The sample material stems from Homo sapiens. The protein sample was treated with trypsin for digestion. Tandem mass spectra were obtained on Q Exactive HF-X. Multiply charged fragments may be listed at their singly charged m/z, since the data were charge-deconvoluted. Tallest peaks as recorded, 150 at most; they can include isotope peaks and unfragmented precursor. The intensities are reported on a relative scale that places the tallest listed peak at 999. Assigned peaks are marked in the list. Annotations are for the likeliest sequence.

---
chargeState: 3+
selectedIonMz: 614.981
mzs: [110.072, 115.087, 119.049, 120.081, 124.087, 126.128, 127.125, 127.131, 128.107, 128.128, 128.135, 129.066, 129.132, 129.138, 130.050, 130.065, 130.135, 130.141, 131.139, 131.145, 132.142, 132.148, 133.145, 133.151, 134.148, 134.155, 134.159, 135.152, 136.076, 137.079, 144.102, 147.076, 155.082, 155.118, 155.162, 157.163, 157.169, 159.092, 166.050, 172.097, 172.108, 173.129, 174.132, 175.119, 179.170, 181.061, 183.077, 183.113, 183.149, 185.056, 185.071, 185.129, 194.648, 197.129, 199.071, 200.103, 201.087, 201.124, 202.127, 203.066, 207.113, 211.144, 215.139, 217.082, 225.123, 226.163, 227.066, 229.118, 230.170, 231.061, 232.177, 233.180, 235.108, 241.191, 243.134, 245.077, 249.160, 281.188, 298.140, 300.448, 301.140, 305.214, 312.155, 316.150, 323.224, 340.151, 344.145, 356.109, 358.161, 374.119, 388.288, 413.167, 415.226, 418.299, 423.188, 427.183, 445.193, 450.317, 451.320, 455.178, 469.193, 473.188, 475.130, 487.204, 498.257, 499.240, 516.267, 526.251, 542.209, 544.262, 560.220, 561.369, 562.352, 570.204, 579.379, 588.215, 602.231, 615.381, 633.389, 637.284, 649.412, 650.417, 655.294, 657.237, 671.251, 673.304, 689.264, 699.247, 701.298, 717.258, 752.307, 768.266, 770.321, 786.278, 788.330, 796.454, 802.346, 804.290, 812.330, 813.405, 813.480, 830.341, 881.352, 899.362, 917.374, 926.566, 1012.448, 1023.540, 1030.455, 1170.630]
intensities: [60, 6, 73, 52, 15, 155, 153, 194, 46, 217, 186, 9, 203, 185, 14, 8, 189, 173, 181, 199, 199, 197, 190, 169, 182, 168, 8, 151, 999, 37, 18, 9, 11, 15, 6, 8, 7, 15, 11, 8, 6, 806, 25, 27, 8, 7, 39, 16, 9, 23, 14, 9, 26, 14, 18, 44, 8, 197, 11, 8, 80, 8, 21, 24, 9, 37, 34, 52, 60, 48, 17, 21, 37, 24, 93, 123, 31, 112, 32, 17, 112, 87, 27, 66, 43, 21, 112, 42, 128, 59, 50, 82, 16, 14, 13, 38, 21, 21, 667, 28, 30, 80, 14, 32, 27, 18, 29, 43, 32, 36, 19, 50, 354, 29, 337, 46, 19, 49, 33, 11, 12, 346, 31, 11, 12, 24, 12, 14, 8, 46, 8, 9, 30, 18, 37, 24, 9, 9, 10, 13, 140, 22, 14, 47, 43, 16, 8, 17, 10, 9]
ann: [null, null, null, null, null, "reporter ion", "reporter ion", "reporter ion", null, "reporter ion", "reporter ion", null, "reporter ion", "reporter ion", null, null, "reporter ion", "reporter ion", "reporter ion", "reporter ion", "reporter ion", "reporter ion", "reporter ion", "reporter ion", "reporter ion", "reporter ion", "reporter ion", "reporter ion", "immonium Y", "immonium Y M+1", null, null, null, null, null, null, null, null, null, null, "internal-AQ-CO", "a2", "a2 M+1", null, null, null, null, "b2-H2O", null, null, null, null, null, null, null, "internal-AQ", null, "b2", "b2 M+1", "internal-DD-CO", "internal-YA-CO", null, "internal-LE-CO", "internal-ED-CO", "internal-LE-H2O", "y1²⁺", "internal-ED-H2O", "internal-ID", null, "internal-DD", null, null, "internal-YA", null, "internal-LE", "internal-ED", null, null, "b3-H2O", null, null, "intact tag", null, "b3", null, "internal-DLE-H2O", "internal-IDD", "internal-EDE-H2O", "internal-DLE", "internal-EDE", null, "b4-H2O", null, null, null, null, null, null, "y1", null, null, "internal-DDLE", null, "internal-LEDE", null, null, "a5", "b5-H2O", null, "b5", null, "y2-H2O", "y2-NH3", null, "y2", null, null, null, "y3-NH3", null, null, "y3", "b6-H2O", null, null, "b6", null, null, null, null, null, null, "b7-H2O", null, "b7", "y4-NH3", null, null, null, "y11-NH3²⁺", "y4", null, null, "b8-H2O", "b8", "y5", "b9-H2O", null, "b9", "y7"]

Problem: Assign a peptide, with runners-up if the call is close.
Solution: SIDDLEDELYAQK(tmtpro)
Confidence: 99%

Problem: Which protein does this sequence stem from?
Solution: Tropomyosin alpha-1 chain (TPM1, P09493), residues 252 to 264.

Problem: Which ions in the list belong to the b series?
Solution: b2, b3, b5, b6, b7, b8 and b9.